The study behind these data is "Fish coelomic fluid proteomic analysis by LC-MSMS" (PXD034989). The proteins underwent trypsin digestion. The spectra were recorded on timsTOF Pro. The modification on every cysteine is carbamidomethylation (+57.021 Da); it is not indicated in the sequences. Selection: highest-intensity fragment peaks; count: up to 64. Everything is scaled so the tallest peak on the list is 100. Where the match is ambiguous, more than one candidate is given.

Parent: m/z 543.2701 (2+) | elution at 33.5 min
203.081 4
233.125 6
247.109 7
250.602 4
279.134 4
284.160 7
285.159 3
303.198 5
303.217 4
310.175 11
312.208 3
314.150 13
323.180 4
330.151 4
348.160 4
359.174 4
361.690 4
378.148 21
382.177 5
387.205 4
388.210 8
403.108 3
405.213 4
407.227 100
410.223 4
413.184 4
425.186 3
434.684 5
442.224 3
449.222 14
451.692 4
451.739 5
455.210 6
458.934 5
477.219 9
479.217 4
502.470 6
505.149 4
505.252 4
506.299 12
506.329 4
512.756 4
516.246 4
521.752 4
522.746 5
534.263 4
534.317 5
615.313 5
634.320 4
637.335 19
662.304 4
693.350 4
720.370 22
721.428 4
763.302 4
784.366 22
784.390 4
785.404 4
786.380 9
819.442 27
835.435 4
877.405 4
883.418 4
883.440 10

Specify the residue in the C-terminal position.
Lysine, K.

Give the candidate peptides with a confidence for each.
TTVM[Oxidation]MVPYK, 0.98

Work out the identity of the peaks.
y2 = 310.18; y3 = 407.23; y4 = 506.30; y5 = 637.34; y6 = 784.37; y7 = 883.44; y7²⁺ = 442.22; y6-CH4SO = 720.37; y7-CH4SO = 819.44; y7-CH4SO²⁺ = 410.22; b3-H2O = 284.16; b5-CH4SO = 516.25; b6-CH4SO = 615.31; p-H2O²⁺ = 534.26; internal TVM[Oxidation] = 348.16; internal VM[Oxidation]M = 378.15; internal VM[Oxidation]MV = 477.22

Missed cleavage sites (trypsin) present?
Count: 0.

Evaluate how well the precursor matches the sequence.
Error -3.7 ppm vs. calculated m/z 543.2721.

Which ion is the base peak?
m/z: 407.227 | Ion: y3 | Description: the last 3 residues (PYK), charge 1+